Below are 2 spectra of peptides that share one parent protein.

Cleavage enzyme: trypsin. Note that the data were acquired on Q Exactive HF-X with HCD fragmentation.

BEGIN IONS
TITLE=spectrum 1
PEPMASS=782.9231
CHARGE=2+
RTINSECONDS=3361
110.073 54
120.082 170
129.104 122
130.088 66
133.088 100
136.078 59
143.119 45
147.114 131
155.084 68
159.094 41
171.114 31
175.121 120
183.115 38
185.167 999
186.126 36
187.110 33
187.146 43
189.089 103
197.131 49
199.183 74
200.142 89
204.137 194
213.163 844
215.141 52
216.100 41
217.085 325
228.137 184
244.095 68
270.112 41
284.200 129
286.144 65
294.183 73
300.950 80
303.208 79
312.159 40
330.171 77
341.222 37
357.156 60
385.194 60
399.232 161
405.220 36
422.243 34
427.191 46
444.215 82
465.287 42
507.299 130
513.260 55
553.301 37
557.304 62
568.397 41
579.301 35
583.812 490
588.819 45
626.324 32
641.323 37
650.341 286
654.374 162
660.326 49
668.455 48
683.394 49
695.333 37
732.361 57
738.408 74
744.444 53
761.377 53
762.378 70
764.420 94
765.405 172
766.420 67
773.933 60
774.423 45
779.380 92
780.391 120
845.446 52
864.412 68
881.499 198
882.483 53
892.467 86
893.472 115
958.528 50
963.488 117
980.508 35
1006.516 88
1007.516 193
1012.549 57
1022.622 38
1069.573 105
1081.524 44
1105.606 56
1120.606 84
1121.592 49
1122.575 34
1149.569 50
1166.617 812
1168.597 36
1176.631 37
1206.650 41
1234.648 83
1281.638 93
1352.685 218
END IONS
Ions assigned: y1 +K at 147.11; y2 +G at 204.14; y3 +V at 303.21; y5 +GF at 507.30; y6 +F at 654.37; y8 +VQ at 881.50; y9 +M at 1012.55; y10 +G at 1069.57; y11 +P at 1166.62; y11++ at 583.81; y12 +D at 1281.64; y12++ at 641.32; y13 +A at 1352.69; b2 +IV at 213.16; b3 +A at 284.20; b4 +D at 399.23; b6 +PG at 553.30; y1-H2O at 129.10; y1-NH3 at 130.09; y2-H2O at 186.13; y2-NH3 at 187.11; b8-H2O at 765.41; b9-H2O at 893.47; a2 at 185.17; internal VA-CO at 143.12; internal PG at 155.08; internal VA at 171.11; internal VQ-CO at 200.14; internal VQ at 228.14; internal DPG at 270.11; internal VAD at 286.14; internal PGMV at 385.19; internal PGMVQF at 660.33; imm F at 120.08
First choice: IVADPGMVQFGFVGK, high, 99%

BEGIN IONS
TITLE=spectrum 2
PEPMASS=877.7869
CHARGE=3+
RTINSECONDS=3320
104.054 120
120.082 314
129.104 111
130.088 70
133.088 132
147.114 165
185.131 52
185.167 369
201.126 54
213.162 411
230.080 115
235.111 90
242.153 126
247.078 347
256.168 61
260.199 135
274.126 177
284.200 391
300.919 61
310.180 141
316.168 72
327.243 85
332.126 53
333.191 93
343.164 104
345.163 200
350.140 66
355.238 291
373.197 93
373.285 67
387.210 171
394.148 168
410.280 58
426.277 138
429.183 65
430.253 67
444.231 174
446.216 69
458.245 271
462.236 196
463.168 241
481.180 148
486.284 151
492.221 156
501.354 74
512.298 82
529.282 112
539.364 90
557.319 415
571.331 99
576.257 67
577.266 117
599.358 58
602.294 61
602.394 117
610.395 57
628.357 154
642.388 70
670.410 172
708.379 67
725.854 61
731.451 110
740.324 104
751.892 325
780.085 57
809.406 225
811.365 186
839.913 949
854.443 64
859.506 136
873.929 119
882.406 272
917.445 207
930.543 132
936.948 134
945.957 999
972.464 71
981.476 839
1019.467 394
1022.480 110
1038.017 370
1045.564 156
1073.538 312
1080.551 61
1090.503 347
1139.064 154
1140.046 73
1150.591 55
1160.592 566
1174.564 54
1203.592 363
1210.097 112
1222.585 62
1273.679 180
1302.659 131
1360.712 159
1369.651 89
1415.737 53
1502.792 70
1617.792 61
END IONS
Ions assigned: y3 +TGR at 333.19; y4 +E at 462.24; y5 +D at 577.27; y6 +Y at 740.32; y7 +A at 811.37; y8 +A at 882.41; y9 +H at 1019.47; y10 +A at 1090.50; y11 +L at 1203.59; y11++ at 602.29; y12 +V at 1302.66; y13 +L at 1415.74; y13++ at 708.38; y14++ +S at 751.89; y15 +N[Deamidated] at 1617.79; y15++ at 809.41; y16++ +E at 873.93; y17++ +S at 917.45; y18++ +G at 945.96; y19++ +A at 981.48; y20++ +L at 1038.02; y21++ +A at 1073.54; y22++ +M at 1139.06; y24++ +AA at 1210.10; b2 +IV at 213.16; b3 +A at 284.20; b4 +A at 355.24; b5 +M at 486.28; b6 +A at 557.32; b7 +L at 670.41; y3-NH3 at 316.17; y18-H2O++ at 936.95; y19-H2O++ at 972.46; a2 at 185.17; a4 at 327.24; internal AL at 185.13; internal SL at 201.13; internal AY at 235.11; internal VAA at 242.15; internal ALA at 256.17; internal AAM at 274.13; internal AAMA at 345.16; internal AYD at 350.14; internal VAAM at 373.20; internal AMAL at 387.21; imm M at 104.05
First choice: IVAAMALAGSEN[Deamidated]SLVLAHAAYDETGR, high, 99%

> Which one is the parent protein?
Aldehyde-alcohol dehydrogenase (adhE, A0AB35G039, Leuconostoc gelidum).

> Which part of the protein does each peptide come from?
IVAAMALAGSENSLVLAHAAYDETGR (55-80), IVADPGMVQFGFVGK (505-519).

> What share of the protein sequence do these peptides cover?
covered=41; length=900 residues; coverage=5%